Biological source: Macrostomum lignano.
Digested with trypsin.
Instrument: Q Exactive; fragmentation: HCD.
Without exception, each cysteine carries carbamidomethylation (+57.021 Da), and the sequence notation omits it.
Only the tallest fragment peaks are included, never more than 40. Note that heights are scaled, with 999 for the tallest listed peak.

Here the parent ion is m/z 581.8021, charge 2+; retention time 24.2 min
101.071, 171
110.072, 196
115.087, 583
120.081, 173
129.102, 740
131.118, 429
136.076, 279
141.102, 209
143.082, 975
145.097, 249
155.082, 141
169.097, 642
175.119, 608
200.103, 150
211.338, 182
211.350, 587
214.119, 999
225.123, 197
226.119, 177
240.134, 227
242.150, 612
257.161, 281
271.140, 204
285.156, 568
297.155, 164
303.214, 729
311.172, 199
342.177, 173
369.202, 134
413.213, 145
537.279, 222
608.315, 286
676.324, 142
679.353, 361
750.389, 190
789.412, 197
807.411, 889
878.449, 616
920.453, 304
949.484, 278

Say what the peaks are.
101.071 [imm(Q)]; 115.087 [a2+]; 120.081 [imm(F)]; 143.082 [b2+]; 175.119 [y1+]; 200.103 [int. AAG]; 214.119 [b3+]; 257.161 [a4+]; 271.140 [int. AAAG]; 285.156 [b4+]; 413.213 [b6+]; 537.279 [y4+]; 608.315 [y5+]; 679.353 [y6+]; 750.389 [y7+]; 807.411 [y8+]; 878.449 [y9+]; 949.484 [y10+]

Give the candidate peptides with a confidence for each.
{"AAAAAGAAAFSQR": "99%"}

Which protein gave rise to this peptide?
Lethal giant larvae homologue 2 domain-containing protein (BOX15_Mlig021097g1, A0A267EPQ3), residues 489 to 501; number of other genes with the same peptide: 5.